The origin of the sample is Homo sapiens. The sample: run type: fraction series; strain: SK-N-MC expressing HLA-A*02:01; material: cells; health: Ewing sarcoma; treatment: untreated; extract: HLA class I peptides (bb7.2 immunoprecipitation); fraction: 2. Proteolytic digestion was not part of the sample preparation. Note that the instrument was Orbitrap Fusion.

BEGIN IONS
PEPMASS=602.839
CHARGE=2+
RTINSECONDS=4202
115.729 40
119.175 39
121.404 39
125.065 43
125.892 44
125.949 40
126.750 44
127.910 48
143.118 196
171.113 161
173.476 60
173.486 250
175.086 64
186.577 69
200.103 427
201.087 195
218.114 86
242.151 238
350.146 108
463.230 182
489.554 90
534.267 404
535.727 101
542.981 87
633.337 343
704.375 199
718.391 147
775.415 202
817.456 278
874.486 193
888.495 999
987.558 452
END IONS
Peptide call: GLALPHDLAVQA (0.99)
Formula: C54H89N15O16; Monoisotopic mass: 1203.6612 Da; Bonds covered: 6 of 11; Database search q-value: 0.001; Protein match: Eukaryotic translation initiation factor 4E transporter (EIF4ENIF1, Q9NRA8); Taxon: Homo sapiens
What each peak is: 218.11 = y2 | 171.11 = b2 | 242.15 = b3 | 704.38 = b7 | 817.46 = b8 | 888.50 = b9 | 987.56 = b10 | 200.10 = y2-H2O | 201.09 = y2-NH3 | 143.12 = a2 | 350.15 = int PHD | 463.23 = int LPHD | 534.27 = int PHDLA | 633.34 = int PHDLAV